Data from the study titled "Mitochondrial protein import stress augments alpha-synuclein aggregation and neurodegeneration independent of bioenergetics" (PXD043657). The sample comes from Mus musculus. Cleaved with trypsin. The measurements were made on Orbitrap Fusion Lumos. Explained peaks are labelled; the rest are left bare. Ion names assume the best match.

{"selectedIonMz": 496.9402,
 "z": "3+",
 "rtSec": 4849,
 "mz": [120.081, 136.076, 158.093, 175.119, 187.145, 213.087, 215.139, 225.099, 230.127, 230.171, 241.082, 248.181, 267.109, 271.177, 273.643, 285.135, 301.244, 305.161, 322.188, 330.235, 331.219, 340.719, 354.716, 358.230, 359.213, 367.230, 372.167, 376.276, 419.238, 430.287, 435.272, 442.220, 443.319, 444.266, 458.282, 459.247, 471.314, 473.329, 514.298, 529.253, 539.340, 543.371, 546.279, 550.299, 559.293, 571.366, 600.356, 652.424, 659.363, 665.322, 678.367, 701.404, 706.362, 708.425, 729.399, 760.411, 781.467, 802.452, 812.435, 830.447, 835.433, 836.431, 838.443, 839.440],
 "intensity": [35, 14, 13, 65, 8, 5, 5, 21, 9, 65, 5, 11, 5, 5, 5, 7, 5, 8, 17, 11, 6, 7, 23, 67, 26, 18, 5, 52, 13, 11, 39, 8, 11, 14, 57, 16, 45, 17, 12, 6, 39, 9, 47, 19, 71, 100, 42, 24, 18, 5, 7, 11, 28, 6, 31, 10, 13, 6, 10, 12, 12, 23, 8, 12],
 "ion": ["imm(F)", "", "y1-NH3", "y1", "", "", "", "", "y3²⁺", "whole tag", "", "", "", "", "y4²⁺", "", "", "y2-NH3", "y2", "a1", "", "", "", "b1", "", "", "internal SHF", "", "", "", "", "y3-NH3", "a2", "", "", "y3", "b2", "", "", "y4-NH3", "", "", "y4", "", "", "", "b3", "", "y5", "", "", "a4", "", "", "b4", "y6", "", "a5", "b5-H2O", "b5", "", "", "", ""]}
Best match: [+229.1629]-QIEETLSHFR
Confidence: 99%
Modified residues: a TMT 6/10/11-plex tag on the N-terminus | Precursor error: +3.5 ppm | Explained intensity: 43% | Backbone bonds with an ion: 9 of 9 | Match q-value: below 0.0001 | Protein: Hexokinase-1 (Hk1, P17710) | Species: Mus musculus | Measured neutral mass: 1487.799 Da | Residues the ladder does not order: none
Probable co-eluting peptide: [+229.1629]-EVLHELYK[+229.1629] (3+), giving 376.276 y1 | 458.282 b2 | 539.340 y2 | 571.366 b3 | 652.424 y3 | 708.425 b4 | 781.467 y4